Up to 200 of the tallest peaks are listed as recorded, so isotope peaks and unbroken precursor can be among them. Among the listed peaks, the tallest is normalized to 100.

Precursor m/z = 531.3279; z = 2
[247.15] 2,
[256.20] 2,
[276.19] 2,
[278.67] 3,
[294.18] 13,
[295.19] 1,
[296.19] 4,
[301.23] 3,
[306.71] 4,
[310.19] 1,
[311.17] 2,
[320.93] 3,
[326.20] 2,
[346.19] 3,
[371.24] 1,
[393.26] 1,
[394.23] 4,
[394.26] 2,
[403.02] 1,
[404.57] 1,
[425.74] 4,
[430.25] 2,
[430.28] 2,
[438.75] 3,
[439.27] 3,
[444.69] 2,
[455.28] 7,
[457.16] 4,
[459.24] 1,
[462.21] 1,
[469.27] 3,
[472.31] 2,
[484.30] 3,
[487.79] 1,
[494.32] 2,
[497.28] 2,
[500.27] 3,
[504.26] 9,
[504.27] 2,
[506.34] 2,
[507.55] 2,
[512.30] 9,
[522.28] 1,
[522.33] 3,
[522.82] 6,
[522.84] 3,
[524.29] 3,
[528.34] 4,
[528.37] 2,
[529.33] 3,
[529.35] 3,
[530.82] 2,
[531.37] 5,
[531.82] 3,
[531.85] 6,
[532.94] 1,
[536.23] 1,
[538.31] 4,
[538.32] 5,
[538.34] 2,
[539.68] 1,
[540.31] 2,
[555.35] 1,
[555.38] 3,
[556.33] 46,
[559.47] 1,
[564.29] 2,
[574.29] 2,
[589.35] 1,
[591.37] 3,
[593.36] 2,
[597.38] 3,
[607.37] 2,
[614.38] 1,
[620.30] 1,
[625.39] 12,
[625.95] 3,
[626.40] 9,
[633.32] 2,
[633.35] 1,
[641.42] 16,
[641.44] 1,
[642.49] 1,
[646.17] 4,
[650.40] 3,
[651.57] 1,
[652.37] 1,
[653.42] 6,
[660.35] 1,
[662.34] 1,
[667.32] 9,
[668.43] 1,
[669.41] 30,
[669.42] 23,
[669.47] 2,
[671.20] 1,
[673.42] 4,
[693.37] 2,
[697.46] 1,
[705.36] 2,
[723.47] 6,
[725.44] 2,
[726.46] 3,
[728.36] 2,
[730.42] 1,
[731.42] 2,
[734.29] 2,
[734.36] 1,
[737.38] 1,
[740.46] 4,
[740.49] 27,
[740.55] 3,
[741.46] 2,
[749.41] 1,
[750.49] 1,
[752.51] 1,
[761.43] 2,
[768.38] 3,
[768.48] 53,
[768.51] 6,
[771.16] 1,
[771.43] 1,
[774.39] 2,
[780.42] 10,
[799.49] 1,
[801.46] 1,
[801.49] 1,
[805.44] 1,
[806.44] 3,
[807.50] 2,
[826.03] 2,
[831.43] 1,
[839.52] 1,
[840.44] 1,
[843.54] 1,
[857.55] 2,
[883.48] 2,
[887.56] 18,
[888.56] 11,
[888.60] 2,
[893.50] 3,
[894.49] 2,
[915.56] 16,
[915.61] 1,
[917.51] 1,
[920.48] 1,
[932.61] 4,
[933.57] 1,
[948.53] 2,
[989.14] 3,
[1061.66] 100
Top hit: no confident match
Neutral mass: 1060.641 Da

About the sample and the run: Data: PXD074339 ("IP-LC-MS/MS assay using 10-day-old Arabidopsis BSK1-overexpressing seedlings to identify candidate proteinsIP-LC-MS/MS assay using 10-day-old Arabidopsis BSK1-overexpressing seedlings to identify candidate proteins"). The sample under study is from Arabidopsis thaliana. Recorded for this sample: material: seedlings; time: 10 days; extract: anti-GFP immunoprecipitation. Protein cleavage by trypsin. Which instrument and fragmentation? timsTOF Pro and CID.